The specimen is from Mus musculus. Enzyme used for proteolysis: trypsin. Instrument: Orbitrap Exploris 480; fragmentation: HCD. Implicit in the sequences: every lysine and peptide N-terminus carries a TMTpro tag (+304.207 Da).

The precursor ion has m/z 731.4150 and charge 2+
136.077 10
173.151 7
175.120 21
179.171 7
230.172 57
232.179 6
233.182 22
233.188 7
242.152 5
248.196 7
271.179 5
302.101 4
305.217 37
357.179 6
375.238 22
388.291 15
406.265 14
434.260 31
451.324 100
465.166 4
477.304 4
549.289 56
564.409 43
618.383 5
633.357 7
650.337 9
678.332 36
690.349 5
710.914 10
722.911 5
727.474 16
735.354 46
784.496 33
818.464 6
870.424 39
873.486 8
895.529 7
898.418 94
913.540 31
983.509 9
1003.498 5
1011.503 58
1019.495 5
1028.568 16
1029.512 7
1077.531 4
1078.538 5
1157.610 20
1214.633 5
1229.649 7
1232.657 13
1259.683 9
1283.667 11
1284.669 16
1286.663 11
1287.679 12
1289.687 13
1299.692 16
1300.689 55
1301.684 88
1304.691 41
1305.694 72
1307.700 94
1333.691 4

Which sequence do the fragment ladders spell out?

From precursor m/z 731.4150 and charge 2+, the neutral mass comes to 1460.815 Da.

With water plus a proton (19.018) as the starting point, the y ladder from the C-terminus reads:
y1 451.324: +432.306 = K(+304.21)
y2 564.409: +113.085 = L/I
y3 727.474: +163.065 = Y
y4 784.496: +57.022 = G
y5 913.540: +129.044 = E
y6 1028.568: +115.028 = D
From the last y ion up to MH+: 433.25 = E with the terminal +304.21

b ions: N-terminus first, starting mass one proton (1.007):
b1 434.260: +433.253 = E with the terminal +304.21
b2 549.289: +115.029 = D
b3 678.332: +129.043 = E
b4 735.354: +57.022 = G
b5 898.418: +163.064 = Y
b6 1011.503: +113.085 = L/I
Between the last b ion and the whole peptide (MH+ - H2O): 432.31 = K(+304.21)

The spectrum matches EDEGYIK, whose calculated mass is 1460.801 Da. The masses do not tell L from I, so that choice is not read from the ladders.

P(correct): 99%
Annotation: {"451.324": "y1", "898.418": "b5", "1011.503": "b6", "549.289": "b2", "735.354": "b4", "564.409": "y2", "870.424": "a5", "305.217": "cleaved tag", "678.332": "b3", "784.496": "y4", "913.540": "y5", "434.260": "b1", "1028.568": "y6", "727.474": "y3", "406.265": "a1", "136.077": "Imm-Y", "983.509": "a6", "650.337": "a3", "895.529": "y5-H2O", "302.101": "internal-DEG", "465.166": "internal-DEGY"}